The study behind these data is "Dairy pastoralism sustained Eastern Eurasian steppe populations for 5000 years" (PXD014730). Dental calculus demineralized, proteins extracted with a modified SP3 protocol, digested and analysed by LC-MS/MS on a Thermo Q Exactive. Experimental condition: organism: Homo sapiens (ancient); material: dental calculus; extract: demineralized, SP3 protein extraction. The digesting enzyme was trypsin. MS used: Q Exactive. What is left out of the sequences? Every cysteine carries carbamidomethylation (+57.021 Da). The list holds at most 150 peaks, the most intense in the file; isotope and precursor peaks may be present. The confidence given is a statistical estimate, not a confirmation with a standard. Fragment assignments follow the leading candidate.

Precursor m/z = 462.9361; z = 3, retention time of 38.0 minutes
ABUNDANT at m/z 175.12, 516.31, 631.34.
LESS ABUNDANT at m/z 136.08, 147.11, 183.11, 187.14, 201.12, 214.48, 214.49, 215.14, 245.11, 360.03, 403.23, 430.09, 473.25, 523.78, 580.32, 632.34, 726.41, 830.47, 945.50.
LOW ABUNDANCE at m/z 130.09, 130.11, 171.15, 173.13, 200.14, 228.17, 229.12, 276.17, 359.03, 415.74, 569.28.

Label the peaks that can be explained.
175.12 y1; 187.14 int. LT-28; 200.14 int. AK; 201.12 int. N(deam)L-28; 215.14 int. LT; 228.17 b2; 229.12 int. N(deam)L; 403.23 y3; 415.74 y7(2+); 473.25 y8(2+); 516.31 y4; 523.78 y9(2+); 580.32 y10(2+); 631.34 y5; 632.34 y5 M+1; 830.47 y7; 945.50 y8

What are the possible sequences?
VKLTN(deam)AKN(deam)LVER, 0.99

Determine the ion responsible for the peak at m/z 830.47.
m/z 830.47 is assigned as y7, that is, the last 7 residues (AKNLVER), charge 1+.

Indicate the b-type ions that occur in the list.
b2.